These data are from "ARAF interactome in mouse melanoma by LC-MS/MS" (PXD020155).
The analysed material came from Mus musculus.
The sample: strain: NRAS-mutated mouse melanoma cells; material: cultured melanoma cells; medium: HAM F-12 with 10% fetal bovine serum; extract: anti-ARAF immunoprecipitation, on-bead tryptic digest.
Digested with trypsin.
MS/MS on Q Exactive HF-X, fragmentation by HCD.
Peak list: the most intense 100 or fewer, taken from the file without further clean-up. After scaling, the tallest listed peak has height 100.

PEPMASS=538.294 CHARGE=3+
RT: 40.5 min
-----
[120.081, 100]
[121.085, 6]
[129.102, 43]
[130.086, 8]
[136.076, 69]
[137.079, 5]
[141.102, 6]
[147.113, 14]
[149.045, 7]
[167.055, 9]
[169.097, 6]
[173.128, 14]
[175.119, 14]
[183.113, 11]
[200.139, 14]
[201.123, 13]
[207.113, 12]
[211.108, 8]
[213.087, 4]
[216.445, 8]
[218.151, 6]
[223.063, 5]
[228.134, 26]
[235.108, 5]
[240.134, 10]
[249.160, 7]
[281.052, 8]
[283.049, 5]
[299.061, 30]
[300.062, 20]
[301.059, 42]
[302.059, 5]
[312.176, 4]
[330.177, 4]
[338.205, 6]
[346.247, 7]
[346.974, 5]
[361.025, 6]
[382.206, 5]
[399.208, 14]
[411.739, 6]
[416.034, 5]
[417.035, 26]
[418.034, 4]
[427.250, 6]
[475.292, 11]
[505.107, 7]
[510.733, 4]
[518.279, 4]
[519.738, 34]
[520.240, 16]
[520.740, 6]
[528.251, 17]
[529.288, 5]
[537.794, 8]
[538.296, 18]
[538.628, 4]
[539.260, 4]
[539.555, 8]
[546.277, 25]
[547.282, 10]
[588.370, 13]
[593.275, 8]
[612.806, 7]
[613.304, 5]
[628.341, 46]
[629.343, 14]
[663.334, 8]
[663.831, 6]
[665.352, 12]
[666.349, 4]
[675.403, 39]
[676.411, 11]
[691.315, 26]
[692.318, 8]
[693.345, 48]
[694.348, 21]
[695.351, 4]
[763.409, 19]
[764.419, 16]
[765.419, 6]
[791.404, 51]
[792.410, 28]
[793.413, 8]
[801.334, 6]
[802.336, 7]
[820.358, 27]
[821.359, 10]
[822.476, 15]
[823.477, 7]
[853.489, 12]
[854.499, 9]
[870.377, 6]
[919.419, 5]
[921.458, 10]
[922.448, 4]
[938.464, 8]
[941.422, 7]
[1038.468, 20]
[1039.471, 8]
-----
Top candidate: VRVESGYFSLEKAK
Match confidence: very strong, 99%
Modified residues: none; Molecular formula: C73H117N19O22; Calculated mass: 1611.8621 Da; Bond coverage: 8 of 13; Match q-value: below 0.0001; Measured neutral mass: 1611.860 Da; Order taken from the database: V1-G6
Fragment matches: y1+ = 147.113, y2+ = 218.151, y3+ = 346.247, y4+ = 475.292, y5+ = 588.370, y6+ = 675.403, y6++ = 338.205, y7+ = 822.476, y7++ = 411.739, b6+ = 628.341, b7+ = 791.404, b8+ = 938.464, y1-H2O+ = 129.102, y1-NH3+ = 130.086, y2-H2O+ = 200.139, y2-NH3+ = 201.123, b2-NH3++ = 120.081, b8-NH3+ = 921.458, a7+ = 763.409, parent+++ = 538.296, Imm-Y = 136.076, Imm-Y isotope = 137.079, parent+++ isotope = 538.628, b6+ isotope = 629.343, y6+ isotope = 676.411, a7+ isotope = 764.419, a7+ 2nd isotope = 765.419, b7+ isotope = 792.410, b7+ 2nd isotope = 793.413, y7+ isotope = 823.477